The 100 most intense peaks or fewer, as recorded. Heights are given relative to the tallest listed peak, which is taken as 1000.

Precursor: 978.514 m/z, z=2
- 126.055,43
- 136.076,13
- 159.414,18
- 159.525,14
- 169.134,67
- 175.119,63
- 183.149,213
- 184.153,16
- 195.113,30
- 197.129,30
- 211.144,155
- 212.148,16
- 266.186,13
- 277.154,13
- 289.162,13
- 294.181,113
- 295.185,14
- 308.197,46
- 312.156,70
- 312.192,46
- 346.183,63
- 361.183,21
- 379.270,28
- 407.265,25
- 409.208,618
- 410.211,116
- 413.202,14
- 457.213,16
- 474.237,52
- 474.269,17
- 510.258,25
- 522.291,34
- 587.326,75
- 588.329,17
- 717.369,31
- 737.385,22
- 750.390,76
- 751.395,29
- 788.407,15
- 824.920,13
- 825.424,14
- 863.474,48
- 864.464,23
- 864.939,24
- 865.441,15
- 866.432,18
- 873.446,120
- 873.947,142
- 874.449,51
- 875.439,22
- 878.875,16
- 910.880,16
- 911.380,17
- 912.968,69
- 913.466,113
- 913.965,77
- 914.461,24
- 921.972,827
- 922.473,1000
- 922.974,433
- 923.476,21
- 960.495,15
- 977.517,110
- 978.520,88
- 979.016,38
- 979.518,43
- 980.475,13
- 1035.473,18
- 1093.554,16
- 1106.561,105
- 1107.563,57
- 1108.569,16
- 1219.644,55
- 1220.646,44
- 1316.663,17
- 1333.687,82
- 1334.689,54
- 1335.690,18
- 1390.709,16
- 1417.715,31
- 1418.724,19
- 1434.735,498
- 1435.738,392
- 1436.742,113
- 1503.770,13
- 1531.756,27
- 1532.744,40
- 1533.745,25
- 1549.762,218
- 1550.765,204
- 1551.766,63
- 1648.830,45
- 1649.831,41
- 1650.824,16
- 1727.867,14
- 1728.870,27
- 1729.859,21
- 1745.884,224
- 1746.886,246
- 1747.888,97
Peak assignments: 175.119: y1 +R; 474.269: y4 +ALD; 1648.830: y14; 824.920: y14 2+; 1745.884: y15 +P; 873.446: y15 2+; 921.972: y16 2+ +P; 211.144: b2 +IP; 308.197: b3 +P; 1727.867: y15-H2O; 1728.870: y15-NH3; 864.939: y15-NH3 2+; 912.968: y16-H2O 2+; 913.466: y16-NH3 2+; 183.149: a2; 184.153: a2 13C; 212.148: b2 13C; 825.424: y14 2+ 13C; 865.441: y15-NH3 2+ 13C; 873.947: y15 2+ 13C; 874.449: y15 2+ 13C2; 913.965: y16-NH3 2+ 13C; 914.461: y16-NH3 2+ 13C2; 922.473: y16 2+ 13C; 922.974: y16 2+ 13C2; 923.476: y16 2+ 13C3; 1649.831: y14 13C; 1650.824: y14 13C2; 1729.859: y15-NH3 13C; 1746.886: y15 13C; 1747.888: y15 13C2
Leading candidate: IPPC[+57.0215]KGITEETQKALDR 0.95
Modified residues: carbamidomethylation on C4
Chemical formula: C83H142N24O28S
Monoisotopic mass: 1955.0146 Da
Share of listed intensity explained: 49%
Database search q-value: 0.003
Protein: Mediator of RNA polymerase II transcription subunit 14 (MED14, O60244)
Location: 687-703
Observed mass: 1955.013 Da
Residues whose order the peaks leave open: C4-K13, A14-D16
Looks chimeric with: IPPVNTNLENLYLQGNR, 2+, precursor 978.02. Ions: 289.162: y2; 346.183: y3; 407.265: b4; 587.326: y5; 750.390: y6; 863.474: y7; 977.517: y8; 978.520: b9; 1106.561: y9; 1219.644: y10; 1333.687: y11; 1434.735: y12

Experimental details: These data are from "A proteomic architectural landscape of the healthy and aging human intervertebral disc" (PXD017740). Taxonomy: Homo sapiens. Conditions of this sample: material: intervertebral disc; extract: 4M guanidine hydrochloride extract, tryptic peptides; fraction: high pH reversed-phase fraction 2. The proteins underwent trypsin digestion. Spectra from Orbitrap Fusion Lumos, fragmentation method HCD.